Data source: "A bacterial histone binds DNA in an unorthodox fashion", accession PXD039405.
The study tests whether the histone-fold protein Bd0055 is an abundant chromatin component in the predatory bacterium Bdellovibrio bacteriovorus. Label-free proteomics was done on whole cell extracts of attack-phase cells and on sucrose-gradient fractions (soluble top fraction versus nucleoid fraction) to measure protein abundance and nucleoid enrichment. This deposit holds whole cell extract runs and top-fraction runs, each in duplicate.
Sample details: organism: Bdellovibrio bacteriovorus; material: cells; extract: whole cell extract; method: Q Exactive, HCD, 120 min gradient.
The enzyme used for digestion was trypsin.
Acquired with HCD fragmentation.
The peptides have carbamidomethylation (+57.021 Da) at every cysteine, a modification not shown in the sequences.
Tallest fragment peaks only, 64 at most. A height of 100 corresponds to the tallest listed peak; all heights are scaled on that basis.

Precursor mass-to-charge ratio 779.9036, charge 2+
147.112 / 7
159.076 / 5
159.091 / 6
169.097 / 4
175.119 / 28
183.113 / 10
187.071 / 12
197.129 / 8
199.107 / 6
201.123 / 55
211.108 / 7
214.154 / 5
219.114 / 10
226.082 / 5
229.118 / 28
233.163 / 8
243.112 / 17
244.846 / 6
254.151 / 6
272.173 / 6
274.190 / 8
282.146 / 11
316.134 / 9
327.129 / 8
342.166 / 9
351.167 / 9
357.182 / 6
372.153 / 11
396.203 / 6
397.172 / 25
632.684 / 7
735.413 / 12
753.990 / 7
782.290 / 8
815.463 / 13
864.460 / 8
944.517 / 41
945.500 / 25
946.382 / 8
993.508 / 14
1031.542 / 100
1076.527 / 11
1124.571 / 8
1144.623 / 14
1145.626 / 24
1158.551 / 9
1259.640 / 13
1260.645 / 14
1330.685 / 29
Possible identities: {"EVADLSEDELAIVR": "confident"}
PTMs: none
Precursor error: +2.6 ppm
Matched intensity: 57%
Backbone bonds with an ion: 8 of 13
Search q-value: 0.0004
Protein match: Macrolide export ATP-binding/permease protein MacB (macB, Q6MPX9)
Residues: 68-81
Precursor neutral mass: 1557.793 Da
Assigned peaks: 1031.542: y9, 201.123: a2, 944.517: y8, 1330.685: y12, 229.118: b2, 175.119: y1, 397.172: b4-H2O, 1144.623: y10, 1260.645: y11 13C, 815.463: y7, 1259.640: y11, 187.071: int AD, 282.146: b3-H2O, 274.190: y2, 211.108: b2-H2O, 159.076: int AD-CO